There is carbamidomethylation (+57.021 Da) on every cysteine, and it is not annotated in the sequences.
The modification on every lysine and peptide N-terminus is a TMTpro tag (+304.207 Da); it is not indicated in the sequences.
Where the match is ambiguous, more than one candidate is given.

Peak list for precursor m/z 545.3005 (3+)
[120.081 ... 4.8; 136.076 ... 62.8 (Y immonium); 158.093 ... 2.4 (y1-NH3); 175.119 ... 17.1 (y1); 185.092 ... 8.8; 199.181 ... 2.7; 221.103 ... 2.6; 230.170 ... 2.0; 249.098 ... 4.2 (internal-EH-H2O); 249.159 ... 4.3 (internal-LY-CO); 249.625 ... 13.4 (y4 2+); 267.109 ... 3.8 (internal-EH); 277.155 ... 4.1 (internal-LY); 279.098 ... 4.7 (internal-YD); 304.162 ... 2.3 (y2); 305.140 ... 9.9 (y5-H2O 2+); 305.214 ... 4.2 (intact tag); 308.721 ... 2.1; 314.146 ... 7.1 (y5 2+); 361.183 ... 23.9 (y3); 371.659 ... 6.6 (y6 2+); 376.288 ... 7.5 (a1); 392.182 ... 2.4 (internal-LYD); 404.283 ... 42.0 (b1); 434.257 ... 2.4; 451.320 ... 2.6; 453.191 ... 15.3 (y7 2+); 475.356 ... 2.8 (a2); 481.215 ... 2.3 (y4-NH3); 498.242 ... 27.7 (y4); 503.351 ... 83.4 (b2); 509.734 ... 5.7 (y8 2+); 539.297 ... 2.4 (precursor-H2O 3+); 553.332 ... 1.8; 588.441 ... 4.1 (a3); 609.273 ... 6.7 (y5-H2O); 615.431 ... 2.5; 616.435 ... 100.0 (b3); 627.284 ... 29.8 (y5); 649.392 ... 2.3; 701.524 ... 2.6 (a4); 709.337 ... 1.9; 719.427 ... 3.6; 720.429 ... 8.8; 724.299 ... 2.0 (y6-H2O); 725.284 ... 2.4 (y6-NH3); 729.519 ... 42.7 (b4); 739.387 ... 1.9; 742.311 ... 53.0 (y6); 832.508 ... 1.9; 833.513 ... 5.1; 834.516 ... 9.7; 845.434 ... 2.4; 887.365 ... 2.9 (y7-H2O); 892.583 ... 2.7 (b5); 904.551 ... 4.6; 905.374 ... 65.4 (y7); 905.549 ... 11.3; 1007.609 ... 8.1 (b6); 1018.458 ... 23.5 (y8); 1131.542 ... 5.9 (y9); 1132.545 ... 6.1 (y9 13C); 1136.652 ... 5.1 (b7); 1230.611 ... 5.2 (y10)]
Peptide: VVLLYDEHGER (confidence 0.99)
Mods: only the fixed ones; Chemical formula: C67[13C]7H117N17[15N]2O22; Monoisotopic mass: 1632.8796 Da; Precursor error: +0.0 ppm; Intensity explained: 90%; Species: Mus musculus; Neutral mass: 1632.880 Da; Order not shown by the fragments: none

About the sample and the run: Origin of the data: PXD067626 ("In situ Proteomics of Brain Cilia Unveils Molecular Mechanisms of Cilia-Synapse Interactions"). Sample organism: Mus musculus. The sample: extract: streptavidin-enriched biotinylated proteins; fraction: fraction 4. Protein digestion was performed with trypsin. Fragmentation method: HCD.